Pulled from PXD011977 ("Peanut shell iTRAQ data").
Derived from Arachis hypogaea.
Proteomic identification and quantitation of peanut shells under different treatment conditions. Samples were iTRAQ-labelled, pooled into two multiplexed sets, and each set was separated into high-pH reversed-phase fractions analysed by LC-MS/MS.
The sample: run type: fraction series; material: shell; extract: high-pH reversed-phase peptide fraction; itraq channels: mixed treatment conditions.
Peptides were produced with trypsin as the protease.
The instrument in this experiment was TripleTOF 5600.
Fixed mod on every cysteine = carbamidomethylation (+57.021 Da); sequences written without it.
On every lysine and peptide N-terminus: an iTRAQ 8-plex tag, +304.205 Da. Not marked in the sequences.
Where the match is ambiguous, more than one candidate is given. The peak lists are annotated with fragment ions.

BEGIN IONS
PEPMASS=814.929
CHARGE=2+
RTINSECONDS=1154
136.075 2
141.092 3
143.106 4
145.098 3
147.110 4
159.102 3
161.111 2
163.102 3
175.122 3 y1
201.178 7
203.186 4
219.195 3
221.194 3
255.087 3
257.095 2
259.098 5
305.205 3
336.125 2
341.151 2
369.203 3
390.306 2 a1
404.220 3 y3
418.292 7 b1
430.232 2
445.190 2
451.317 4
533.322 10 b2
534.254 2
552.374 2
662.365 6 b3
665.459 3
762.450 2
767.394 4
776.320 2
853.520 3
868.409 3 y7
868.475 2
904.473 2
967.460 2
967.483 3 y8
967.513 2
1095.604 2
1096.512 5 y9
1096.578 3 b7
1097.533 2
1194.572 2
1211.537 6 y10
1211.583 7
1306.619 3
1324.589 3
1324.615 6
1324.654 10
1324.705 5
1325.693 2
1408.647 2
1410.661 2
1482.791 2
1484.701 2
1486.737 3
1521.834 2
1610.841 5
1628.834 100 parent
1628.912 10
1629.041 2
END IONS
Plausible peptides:
- IDEVTFSETQR	high
Monoisotopic mass: 1627.8360 Da | Bond coverage: 7 of 10 | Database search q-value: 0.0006 | Precursor neutral mass: 1627.843 Da